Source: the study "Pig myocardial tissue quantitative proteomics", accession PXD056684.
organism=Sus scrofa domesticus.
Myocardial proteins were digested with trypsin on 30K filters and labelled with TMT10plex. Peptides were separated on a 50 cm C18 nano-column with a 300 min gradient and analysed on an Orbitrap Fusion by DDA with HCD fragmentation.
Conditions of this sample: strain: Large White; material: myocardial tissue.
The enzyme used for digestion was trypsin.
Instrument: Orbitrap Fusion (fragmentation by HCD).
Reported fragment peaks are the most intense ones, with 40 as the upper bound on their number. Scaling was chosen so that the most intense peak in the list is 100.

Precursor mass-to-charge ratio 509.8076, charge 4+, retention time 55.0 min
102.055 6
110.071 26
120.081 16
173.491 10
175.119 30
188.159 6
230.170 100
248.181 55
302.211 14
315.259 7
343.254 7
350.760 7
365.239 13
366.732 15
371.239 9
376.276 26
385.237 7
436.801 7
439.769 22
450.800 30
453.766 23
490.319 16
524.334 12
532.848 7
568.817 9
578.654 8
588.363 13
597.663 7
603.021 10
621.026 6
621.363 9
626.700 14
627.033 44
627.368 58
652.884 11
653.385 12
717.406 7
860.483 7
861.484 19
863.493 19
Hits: {"[TMT6plex]-LK[TMT6plex]AEFQEEAK[TMT6plex]R": "firm"}
Formula: C83[13C]12H157N20[15N]3O25 | Monoisotopic mass: 2035.2035 Da | Mass error: -1.1 ppm | Bonds covered: 8 of 10 | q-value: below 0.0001 | Order not shown by the fragments: A3-E4, A9-K10
Annotated peaks: {"175.119": "y1", "302.211": "y3 2+", "366.732": "y4 2+", "568.817": "y7 2+", "343.254": "b1", "350.760": "b2 2+", "450.800": "b4 2+", "524.334": "b5 2+", "588.363": "b6 2+", "652.884": "b7 2+", "717.406": "b8 2+", "315.259": "a1", "102.055": "immonium E", "120.081": "immonium F", "230.170": "tag ion", "653.385": "b7 2+ 13C"}